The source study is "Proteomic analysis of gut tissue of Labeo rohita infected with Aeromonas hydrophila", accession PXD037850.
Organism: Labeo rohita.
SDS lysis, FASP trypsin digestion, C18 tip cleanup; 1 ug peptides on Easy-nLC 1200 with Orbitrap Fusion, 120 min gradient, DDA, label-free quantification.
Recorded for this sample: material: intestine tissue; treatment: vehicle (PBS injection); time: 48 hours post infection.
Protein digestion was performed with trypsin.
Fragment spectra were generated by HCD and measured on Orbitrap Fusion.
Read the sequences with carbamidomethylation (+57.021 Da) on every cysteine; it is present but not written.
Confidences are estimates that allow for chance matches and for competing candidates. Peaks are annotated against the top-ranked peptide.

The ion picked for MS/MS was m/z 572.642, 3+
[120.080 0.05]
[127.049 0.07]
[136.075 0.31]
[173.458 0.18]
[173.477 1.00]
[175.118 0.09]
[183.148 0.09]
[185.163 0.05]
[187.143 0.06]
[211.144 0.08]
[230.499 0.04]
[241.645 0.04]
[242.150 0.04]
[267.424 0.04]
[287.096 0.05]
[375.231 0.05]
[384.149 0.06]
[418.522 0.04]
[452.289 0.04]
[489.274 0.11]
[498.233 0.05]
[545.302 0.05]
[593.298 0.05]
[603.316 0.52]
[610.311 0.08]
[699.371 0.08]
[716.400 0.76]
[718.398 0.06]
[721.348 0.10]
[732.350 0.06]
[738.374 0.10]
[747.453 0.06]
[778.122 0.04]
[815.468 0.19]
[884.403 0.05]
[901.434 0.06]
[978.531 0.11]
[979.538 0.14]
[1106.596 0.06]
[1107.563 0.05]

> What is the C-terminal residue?
R, arginine.

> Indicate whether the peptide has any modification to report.
No.

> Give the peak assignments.
  175.118 y1
  375.231 y3
  489.274 y4
  603.316 y5
  716.400 y6
  815.468 y7
  978.531 y8
  1106.596 y9
  287.096 b3
  384.149 b4
  610.311 b6
  738.374 b7
  901.434 b8
  699.371 y6-NH3
  721.348 b7-NH3
  884.403 b8-NH3
  183.148 internal PL-CO
  211.144 internal PL
  242.150 internal LQ
  136.075 imm Y

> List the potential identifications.
GDNPLLQYVINNSLR (prob. 99%)